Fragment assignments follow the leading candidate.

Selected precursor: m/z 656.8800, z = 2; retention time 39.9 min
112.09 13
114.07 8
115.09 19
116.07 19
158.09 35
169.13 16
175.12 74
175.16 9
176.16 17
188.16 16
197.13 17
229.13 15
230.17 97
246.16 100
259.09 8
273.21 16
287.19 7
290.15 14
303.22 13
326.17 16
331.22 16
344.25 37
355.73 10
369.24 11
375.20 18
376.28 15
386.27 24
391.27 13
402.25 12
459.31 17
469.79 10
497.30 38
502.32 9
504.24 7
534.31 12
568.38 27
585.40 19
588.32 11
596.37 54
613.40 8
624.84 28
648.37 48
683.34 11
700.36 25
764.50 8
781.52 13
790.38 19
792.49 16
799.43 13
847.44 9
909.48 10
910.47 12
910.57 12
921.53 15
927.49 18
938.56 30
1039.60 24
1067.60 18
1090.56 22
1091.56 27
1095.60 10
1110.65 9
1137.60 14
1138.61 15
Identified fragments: 175.12 = y1+ | 246.16 = y2+ | 375.20 = y3+ | 504.24 = y4+ | 700.36 = y6+ | 799.43 = y7+ | 927.49 = y8+ | 386.27 = b1+ | 613.40 = b3+ | 355.73 = b4++ | 938.56 = b6+ | 469.79 = b6++ | 1067.60 = b7+ | 534.31 = b7++ | 158.09 = y1-NH3+ | 229.13 = y2-NH3+ | 683.34 = y6-NH3+ | 909.48 = y8-H2O+ | 910.47 = y8-NH3+ | 497.30 = b2-NH3+ | 596.37 = b3-NH3+ | 792.49 = b5-NH3+ | 921.53 = b6-NH3+ | 585.40 = a3+ | 910.57 = a6+ | 1039.60 = a7+ | 648.37 = prec-NH3++ | 169.13 = int. VP-CO | 197.13 = int. VP | 259.09 = int. EE | 326.17 = int. PVE | 112.09 = imm R-NH3 | 230.17 = intact tag
Candidates, best first:
1. [TMT6plex]-RQVPVEEAR: 99%
Monoisotopic mass: 1311.7462 Da
Mass error: -0.6 ppm
Explained intensity: 64%
Bonds covered: 8 of 8
From protein: Ras-related protein Ral-B (RALB, P11234)
Residues whose order the peaks leave open: none

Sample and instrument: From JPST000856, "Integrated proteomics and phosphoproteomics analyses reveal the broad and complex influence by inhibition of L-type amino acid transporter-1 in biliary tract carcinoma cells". Sample origin: Homo sapiens. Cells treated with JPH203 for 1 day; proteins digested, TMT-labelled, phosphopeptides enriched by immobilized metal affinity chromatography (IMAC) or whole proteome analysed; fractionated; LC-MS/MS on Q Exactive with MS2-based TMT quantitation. Sample details: strain: KKU-213; material: biliary tract cancer cells; extract: whole proteome. Proteins were cut into peptides with trypsin. Data were collected on Q Exactive.